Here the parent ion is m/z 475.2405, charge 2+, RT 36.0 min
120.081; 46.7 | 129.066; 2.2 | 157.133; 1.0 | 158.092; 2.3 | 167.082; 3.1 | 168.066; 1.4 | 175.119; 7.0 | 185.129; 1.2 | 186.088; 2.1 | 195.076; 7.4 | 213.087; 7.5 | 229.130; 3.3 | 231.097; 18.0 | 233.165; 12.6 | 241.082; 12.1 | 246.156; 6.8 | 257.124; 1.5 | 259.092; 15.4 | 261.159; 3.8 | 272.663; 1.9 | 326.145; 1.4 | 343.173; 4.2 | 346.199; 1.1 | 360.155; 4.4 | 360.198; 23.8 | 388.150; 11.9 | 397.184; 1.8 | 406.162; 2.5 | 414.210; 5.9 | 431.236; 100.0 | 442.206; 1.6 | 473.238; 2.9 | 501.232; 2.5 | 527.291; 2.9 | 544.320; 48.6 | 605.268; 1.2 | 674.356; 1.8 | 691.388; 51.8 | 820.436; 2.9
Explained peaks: 175.119 y1, 246.156 y2, 360.198 y3, 431.236 y4, 544.320 y5, 272.663 y5++, 691.388 y6, 346.199 y6++, 820.436 y7, 259.092 b2, 406.162 b3, 158.092 y1-NH3, 229.130 y2-NH3, 343.173 y3-NH3, 414.210 y4-NH3, 527.291 y5-NH3, 674.356 y6-NH3, 241.082 b2-H2O, 388.150 b3-H2O, 501.232 b4-H2O, 231.097 a2, 157.133 internal LA-CO, 185.129 internal LA, 186.088 internal AN, 233.165 internal FL-CO, 257.124 internal ANA, 261.159 internal FL, 120.081 F immonium
ID: EEFLANAR
Estimated confidence: 99%
Modifications: none
Formula: C41H64N12O14
Calculated monoisotopic mass: 948.4665 Da
Bond coverage: 7 of 7
Protein match: GAS2-like protein 1 (GAS2L1, Q99501)
Location: 523-530
Precursor neutral mass: 948.466 Da
Order taken from the database: none

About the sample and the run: Organism: Homo sapiens. MS2 fragmentation method: HCD.